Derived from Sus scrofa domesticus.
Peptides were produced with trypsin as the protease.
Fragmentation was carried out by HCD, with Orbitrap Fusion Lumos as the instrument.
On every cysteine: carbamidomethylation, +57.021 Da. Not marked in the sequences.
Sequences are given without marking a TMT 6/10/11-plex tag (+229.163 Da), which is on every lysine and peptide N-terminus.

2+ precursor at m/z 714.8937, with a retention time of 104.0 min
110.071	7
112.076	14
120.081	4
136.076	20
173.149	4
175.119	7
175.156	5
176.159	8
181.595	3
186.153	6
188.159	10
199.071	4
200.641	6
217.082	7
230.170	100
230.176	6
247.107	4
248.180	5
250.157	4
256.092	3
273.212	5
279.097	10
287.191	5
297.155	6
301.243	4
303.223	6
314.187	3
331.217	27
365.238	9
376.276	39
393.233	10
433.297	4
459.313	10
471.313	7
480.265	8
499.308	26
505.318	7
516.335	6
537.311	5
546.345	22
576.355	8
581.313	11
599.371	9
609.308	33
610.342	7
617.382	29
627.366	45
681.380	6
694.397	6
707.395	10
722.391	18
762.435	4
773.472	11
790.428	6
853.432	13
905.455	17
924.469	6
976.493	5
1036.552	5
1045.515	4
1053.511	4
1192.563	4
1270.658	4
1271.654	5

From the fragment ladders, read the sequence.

A precursor at m/z 714.8937 with charge 2+ means a neutral mass of 1427.773 Da.

In the y series, reading runs from the C-terminus and begins at water plus a proton (19.018):
y1 376.276: +357.258 = K(+229.16)
y2 505.318: +129.042 = E
y3 576.355: +71.037 = A
y4 707.395: +131.040 = M
y ion 1036.552: +329.157 = a gap, not read here
Gap between the last y ion and the whole peptide (MH+): 392.23 = Y with the terminal +229.16

Starting from a proton (1.007), the b series reads from the N-terminus:
b1 393.233: +392.226 = Y with the terminal +229.16
b2 480.265: +87.032 = S
b3 609.308: +129.043 = E
b4 722.391: +113.083 = L/I
b5 853.432: +131.041 = M
b6 924.469: +71.037 = A
b7 1053.511: +129.042 = E
Whole peptide (MH+, less water) minus the last b ion: 357.26 = K(+229.16)

Assigned peptide YSEIMAEK, theoretical mass 1427.774 Da. The ladders do not distinguish L from I.

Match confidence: near certain, 99%
Ion assignments:
Y immonium: 136.076
whole tag: 230.170
a1: 365.238
y1: 376.276
b1: 393.233
b2: 480.265
y2: 505.318
y3: 576.355
a3: 581.313
b3: 609.308
a4: 694.397
y4: 707.395
b4: 722.391
b5: 853.432
b6: 924.469
y7: 1036.552
b7: 1053.511